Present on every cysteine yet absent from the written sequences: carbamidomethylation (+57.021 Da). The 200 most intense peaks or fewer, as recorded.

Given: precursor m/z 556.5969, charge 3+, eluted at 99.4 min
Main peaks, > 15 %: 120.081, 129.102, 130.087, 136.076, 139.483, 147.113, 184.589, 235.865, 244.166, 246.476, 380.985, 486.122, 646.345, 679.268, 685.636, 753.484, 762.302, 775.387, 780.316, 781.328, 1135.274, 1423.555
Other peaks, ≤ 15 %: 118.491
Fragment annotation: y1 at 147.11, y2 at 244.17, y6 at 646.35, y7 at 775.39, b5 at 679.27, b6 at 780.32, y1-18 at 129.10, y1-17 at 130.09, b6-18 at 762.30, imm. Y at 136.08
Proposed peptides:
* RYDEDTIESVESPK: 0.90
Modifications: none
Theoretical neutral mass: 1666.7686 Da
Explained intensity: 64%
Backbone bonds with an ion: 6 of 13
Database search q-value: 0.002
Neutral mass: 1666.769 Da

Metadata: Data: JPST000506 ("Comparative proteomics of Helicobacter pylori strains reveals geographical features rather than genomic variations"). Recorded for this sample: organism: Helicobacter pylori. The proteins were cleaved with trypsin.